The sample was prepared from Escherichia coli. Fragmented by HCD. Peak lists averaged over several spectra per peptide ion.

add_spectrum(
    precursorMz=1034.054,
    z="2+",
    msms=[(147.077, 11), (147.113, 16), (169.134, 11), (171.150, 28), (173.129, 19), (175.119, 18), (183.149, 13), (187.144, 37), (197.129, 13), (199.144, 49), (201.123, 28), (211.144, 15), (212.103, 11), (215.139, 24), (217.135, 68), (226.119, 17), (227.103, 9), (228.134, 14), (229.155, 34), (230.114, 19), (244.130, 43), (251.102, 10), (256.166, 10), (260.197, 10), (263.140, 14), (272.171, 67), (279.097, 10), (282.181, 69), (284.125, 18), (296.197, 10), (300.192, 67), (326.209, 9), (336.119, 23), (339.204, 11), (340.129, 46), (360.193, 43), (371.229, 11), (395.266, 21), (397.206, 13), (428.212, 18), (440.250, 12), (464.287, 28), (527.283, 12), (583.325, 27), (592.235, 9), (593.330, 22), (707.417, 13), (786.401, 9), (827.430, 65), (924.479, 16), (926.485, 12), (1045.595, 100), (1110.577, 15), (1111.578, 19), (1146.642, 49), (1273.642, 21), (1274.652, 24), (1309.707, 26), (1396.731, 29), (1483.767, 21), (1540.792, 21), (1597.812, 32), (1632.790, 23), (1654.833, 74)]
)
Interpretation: VVTIGGGSSYTPELLEGFIK - very strong
Modifications: none | Molecular formula: C95H151N21O30 | Species: Escherichia coli | Residues whose order the peaks leave open: P12-L15, G17-F18
Peak labels: 147.11 [y1], 171.15 [a2], 173.13 [internal VT-28], 187.14 [internal TI-28], 197.13 [internal TI-18], 199.14 [b2], 201.12 [internal VT], 215.14 [internal TI], 227.10 [internal PE], 228.13 [internal IGG], 251.10 [internal SY], 260.20 [y2], 282.18 [b3-18], 300.19 [b3], 371.23 [internal VTIG], 395.27 [b4-18], 464.29 [y4], 593.33 [y5], 1045.60 [y9], 1146.64 [y10], 1309.71 [y11], 1396.73 [y12], 1483.77 [y13], 1540.79 [y14], 1597.81 [y15], 1654.83 [y16]